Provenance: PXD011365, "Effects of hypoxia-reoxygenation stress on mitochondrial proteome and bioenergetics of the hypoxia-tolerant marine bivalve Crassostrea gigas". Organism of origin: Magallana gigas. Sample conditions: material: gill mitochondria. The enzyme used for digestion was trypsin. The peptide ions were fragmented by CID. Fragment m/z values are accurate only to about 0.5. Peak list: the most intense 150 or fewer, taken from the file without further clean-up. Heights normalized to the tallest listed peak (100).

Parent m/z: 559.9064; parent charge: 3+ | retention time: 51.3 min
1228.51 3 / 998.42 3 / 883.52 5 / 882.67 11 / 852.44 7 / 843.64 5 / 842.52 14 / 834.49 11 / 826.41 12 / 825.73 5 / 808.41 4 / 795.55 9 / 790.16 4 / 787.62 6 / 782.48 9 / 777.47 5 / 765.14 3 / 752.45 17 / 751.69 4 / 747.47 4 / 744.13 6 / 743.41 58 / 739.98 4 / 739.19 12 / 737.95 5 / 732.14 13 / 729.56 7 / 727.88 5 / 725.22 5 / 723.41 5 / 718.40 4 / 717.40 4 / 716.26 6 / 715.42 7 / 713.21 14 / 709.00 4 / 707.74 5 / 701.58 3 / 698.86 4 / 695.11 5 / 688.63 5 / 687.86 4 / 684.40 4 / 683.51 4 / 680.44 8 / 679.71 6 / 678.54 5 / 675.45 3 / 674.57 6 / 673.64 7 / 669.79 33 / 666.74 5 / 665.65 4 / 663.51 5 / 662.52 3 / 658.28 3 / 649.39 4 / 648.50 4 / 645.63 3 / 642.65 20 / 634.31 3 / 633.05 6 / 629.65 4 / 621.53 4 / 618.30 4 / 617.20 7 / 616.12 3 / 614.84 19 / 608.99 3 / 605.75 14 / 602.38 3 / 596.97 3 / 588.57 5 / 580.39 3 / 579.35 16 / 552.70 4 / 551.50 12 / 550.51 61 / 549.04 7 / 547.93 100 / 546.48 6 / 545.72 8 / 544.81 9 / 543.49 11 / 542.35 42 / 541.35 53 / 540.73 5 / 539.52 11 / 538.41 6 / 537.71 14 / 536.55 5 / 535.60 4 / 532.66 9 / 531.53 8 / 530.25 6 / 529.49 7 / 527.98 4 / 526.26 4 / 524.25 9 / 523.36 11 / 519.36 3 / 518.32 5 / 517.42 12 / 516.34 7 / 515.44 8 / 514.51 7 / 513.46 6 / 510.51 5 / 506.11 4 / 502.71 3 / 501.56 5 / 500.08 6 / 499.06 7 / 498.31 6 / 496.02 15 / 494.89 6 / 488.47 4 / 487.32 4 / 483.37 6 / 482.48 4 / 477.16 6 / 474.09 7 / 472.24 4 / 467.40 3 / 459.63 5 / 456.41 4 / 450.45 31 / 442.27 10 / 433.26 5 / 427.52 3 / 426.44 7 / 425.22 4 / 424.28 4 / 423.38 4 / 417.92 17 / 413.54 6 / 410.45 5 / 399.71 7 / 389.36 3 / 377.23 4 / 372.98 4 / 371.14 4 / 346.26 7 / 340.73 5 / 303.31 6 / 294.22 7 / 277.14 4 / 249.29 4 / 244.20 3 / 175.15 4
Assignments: 303.31 is y2, 417.92 is y7-H2O²⁺, 442.27 is b8²⁺, 450.45 is y3, 541.35 is b10-H2O²⁺, 547.93 is y9-H2O²⁺, 550.51 is b10²⁺, 579.35 is y4, 580.39 is y4 isotope, 605.75 is b11-H2O²⁺, 614.84 is b11²⁺, 669.79 is y11-H2O²⁺, 680.44 is y5, 713.21 is b6, 743.41 is b13-H2O²⁺ or y12-H2O²⁺, 752.45 is y12²⁺ or b13²⁺, 795.55 is y6, 826.41 is b7, 852.44 is y7, 998.42 is b9, 1228.51 is b11
Leading candidate: SSFDEM(+15.99)IGDTEFQR
Estimated confidence: 0.99
Close rivals: -
Elemental formula: C70H104N18O28S
Theoretical neutral mass: 1676.6988 Da
Matched intensity: 39%
Backbone bonds with an ion: 7 of 13
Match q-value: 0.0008
Neutral mass: 1676.697 Da
Order not shown by the fragments: S1-M6, Q13-R14